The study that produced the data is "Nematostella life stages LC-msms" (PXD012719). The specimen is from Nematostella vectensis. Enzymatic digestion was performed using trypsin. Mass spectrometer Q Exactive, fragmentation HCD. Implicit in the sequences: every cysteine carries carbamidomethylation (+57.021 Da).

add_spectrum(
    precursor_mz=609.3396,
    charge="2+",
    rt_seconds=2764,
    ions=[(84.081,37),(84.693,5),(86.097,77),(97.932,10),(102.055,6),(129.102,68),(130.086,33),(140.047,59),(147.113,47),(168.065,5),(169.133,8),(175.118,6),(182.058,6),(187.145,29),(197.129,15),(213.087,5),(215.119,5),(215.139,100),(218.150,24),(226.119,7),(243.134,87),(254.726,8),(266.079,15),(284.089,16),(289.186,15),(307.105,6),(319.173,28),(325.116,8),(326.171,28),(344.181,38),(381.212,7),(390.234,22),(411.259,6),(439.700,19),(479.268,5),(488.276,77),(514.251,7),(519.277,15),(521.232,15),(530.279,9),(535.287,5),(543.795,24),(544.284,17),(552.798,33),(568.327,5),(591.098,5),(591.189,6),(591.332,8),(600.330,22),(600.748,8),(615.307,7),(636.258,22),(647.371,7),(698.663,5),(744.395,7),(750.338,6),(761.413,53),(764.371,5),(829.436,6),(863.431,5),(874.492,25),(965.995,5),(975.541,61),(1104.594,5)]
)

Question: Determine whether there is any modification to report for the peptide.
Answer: None to report.

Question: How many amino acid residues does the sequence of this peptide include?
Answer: A total of 11 residues.

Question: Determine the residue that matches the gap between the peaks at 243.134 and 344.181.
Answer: They sit 101.047 apart, and that matches threonine (T) (residue mass 101.048).

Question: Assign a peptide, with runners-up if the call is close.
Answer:
  LETINKETAAK (very high)

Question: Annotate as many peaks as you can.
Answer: 147.113 = y1+, 218.150 = y2+, 289.186 = y3+, 390.234 = y4+, 519.277 = y5+, 647.371 = y6+, 761.413 = y7+, 381.212 = y7++, 874.492 = y8+, 975.541 = y9+, 488.276 = y9++, 1104.594 = y10+, 552.798 = y10++, 243.134 = b2+, 344.181 = b3+, 129.102 = y1-H2O+, 130.086 = y1-NH3+, 479.268 = y9-H2O++, 543.795 = y10-H2O++, 544.284 = y10-NH3++, 326.171 = b3-H2O+, 215.139 = a2+, 600.330 = prec-H2O++, 84.081 = imm(K-NH3), 86.097 = imm(L/I), 102.055 = imm(E)

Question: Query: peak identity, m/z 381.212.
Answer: You are looking at y7++ at m/z 381.212, which corresponds to the last 7 residues (NKETAAK), charge 2+.

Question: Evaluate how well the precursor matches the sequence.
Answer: The deviation from the calculated m/z of 609.3404 is -1.4 ppm.

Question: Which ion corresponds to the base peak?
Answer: Peak m/z 215.139 -> a2+: the first 2 residues (LE), charge 1+, minus CO.